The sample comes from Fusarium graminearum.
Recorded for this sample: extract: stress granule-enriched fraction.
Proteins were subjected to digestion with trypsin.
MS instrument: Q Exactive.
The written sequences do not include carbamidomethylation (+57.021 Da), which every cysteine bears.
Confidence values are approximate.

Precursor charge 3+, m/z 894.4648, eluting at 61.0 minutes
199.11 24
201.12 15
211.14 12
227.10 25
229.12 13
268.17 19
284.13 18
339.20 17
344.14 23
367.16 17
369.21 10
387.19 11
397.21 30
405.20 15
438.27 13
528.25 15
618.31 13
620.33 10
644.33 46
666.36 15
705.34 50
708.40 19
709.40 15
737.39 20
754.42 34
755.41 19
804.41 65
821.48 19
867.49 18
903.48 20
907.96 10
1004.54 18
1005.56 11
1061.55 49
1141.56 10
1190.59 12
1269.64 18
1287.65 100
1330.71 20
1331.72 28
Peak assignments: no assignments
Interpretation: not identified
Neutral mass: 2680.373 Da